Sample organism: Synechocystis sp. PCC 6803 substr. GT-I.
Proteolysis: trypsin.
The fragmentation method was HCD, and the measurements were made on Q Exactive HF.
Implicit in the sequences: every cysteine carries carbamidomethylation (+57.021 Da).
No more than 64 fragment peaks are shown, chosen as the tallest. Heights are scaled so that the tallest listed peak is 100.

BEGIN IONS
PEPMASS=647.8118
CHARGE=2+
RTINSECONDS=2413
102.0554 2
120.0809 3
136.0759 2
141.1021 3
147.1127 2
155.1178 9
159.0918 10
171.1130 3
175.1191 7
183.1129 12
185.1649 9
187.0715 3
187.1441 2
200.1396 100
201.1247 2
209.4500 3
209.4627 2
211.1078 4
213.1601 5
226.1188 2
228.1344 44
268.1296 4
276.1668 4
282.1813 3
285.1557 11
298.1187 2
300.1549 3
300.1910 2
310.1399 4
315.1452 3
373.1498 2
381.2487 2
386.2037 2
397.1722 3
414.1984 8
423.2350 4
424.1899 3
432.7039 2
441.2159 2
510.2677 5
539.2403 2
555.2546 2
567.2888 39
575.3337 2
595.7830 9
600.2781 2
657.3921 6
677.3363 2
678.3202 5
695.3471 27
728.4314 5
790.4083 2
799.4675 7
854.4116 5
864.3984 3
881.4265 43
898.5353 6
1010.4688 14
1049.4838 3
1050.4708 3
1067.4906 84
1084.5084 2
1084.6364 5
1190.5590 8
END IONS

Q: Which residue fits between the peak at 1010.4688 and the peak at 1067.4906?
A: The distance between the peaks is 57.0218, which fits the residue mass of glycine (G), 57.0215.

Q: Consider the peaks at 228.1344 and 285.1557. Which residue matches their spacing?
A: Gap of 57.0213 observed, consistent with residue mass 57.0215 for glycine (G).

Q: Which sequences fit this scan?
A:
- NLGEWQGSFTR (99%)

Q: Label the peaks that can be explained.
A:
102.0554  immonium E
120.0809  immonium F
159.0918  immonium W
171.1130  int LG
175.1191  y1
187.0715  int GE
200.1396  a2
211.1078  b2-NH3
228.1344  b2
268.1296  b3-NH3
276.1668  y2
285.1557  b3
300.1549  int LGE
315.1452  int WQ
373.1498  int GEW
386.2037  a4
397.1722  b4-NH3
414.1984  b4
423.2350  y3
432.7039  y7-NH3^2
441.2159  y7^2
510.2677  y4
567.2888  y5
600.2781  b5
677.3363  y6-H2O
678.3202  y6-NH3
695.3471  y6
864.3984  y7-NH3
881.4265  y7
1010.4688  y8
1049.4838  y9-H2O
1050.4708  y9-NH3
1067.4906  y9